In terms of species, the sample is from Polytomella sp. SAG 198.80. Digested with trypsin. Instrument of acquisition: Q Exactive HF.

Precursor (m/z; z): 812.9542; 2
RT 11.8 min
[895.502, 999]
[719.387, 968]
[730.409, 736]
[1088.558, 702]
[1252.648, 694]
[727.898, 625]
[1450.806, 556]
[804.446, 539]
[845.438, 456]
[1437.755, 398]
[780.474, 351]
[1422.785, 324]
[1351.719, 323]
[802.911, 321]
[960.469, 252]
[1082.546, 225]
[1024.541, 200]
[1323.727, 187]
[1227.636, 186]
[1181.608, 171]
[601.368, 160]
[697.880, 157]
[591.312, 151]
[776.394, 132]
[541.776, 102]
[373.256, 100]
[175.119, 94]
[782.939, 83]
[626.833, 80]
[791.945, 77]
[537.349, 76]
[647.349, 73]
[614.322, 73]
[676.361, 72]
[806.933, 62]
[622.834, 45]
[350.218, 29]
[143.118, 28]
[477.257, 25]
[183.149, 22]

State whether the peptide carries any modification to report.
Nope.

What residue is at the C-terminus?
Residue: arginine (R).

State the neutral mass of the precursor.
Neutral mass: 1623.894 Da; formula: (m/z − 1.00728) × 2.

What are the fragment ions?
a2 143.118, y1 175.119, y3 373.256, b5 537.349, y5 601.368, y10-NH3++ 614.322, y10++ 622.834, b11++ 626.833, b12++ 676.361, y12-NH3++ 719.387, y12++ 727.898, y6 730.409, b7 780.474, precursor-NH3++ 804.446, y7 845.438, b8 895.502, y8 960.469, b9 1024.541, y9 1088.558, y10-NH3 1227.636, b11 1252.648, a12 1323.727, b12 1351.719, y12-NH3 1437.755, b13 1450.806

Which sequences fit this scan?
AVPIRKDDEVEVVR
Probability: 0.99